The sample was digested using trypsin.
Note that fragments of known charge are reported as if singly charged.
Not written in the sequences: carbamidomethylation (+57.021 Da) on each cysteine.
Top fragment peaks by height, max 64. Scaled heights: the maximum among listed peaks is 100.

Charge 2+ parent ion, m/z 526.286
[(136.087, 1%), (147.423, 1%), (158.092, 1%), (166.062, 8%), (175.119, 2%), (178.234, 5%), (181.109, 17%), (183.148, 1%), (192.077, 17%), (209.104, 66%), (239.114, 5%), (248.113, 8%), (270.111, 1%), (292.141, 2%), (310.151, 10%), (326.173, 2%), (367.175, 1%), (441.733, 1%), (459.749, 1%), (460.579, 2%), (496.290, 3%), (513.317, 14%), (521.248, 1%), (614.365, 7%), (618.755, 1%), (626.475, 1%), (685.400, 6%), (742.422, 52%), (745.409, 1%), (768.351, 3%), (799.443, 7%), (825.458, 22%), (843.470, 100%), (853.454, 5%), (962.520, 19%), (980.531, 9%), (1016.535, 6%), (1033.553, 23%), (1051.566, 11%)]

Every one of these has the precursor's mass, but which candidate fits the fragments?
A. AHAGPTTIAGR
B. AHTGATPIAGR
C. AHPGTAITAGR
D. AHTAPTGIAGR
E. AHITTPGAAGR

The answer is B. How many b and y ions match? 4 for A, 10 for B, 4 for C, 6 for D and 4 for E.

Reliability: confident, 99%
Ions assigned: {"y9+": 843.470, "b2+": 209.104, "y8+": 742.422, "y9-H2O+": 825.458, "y10-H2O+": 962.520, "a2+": 181.109, "y5+": 513.317, "prec+": 1051.566, "b3+": 310.151, "y10+": 980.531, "y6+": 614.365, "y7+": 685.400, "internal HT": 239.114, "y5-NH3+": 496.290, "y1+": 175.119, "b3-H2O+": 292.141, "b6-H2O+": 521.248, "b4+": 367.175, "y1-NH3+": 158.092}